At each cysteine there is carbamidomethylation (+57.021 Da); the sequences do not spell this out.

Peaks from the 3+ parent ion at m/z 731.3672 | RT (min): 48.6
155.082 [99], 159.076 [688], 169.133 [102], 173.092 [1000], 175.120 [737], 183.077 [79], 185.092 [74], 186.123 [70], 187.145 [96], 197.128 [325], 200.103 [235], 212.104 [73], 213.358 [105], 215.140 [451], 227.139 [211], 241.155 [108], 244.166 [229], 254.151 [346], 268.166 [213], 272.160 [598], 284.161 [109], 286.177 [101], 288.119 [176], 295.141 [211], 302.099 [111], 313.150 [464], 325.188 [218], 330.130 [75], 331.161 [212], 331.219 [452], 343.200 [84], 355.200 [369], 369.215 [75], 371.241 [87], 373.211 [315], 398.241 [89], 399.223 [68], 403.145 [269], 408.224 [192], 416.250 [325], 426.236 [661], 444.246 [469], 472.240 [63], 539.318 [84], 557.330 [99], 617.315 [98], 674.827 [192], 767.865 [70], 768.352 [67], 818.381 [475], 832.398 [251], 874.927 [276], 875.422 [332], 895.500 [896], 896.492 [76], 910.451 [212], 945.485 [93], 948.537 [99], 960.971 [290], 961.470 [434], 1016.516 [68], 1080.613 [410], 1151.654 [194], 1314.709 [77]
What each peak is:
175.120	y1 +R
331.219	y2 +R
617.315	y12++
674.827	y13++ +D
767.865	y15++ +AD
818.381	y16++ +T
874.927	y17++ +I
910.451	y18++ +A
960.971	y19++ +T
159.076	b2 +TG
272.160	b3 +I
373.211	b4 +T
444.246	b5 +A
557.330	b6 +I
832.398	y8-NH3
945.485	y9-NH3
1016.516	y10-NH3
254.151	b3-H2O
355.200	b4-H2O
426.236	b5-H2O
539.318	b6-H2O
244.166	a3
416.250	a5
155.082	int TA-H2O
173.092	int TA
187.145	int IT-CO
197.128	int IT-H2O
215.140	int IT
268.166	int ITA-H2O
286.177	int ITA
288.119	int TAD
302.099	int ADD
343.200	int GITA
403.145	int TADD
875.422	y17++ 13C
961.470	y19++ 13C
Possible peptides:
- TGITAITADDEAALGGTSSERR (prob. 90%)
Molecular formula: C88H150N28O37
Theoretical neutral mass: 2191.0717 Da
Mass error: +3.7 ppm
Intensity explained: 70%
Bond coverage: 10 of 21
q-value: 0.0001

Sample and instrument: Organism(s): Microbacterium sp. Proteins were cut into peptides with trypsin. Mass spectrometer used: Q Exactive HF.